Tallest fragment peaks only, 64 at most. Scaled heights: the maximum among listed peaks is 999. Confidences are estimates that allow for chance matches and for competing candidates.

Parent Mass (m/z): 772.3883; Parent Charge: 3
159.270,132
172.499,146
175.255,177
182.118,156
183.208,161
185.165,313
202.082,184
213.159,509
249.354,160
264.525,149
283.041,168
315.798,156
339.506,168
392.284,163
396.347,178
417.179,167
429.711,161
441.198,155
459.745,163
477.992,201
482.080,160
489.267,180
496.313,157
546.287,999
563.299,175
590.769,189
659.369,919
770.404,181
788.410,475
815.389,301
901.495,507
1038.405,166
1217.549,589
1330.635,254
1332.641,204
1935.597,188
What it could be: {"SNNYIHIGVDTAELELGDNLK": "90%"}
Modified residues: none
Chemical formula: C100H159N27O36
Theoretical neutral mass: 2314.1441 Da
Precursor mass error: -0.4 ppm
Cleavages seen: 6 of 20
Assignments: 202.082 is b2, 489.267 is y4, 546.287 is y5, 659.369 is y6, 770.404 is y7-H2O, 788.410 is y7, 901.495 is y8

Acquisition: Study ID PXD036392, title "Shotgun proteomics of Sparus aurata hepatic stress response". Taxon: Sparus aurata. Recorded for this sample: material: liver; trial: overcrowding; time: 54 days. Proteins were proteolysed with trypsin. MS/MS acquired on Q Exactive.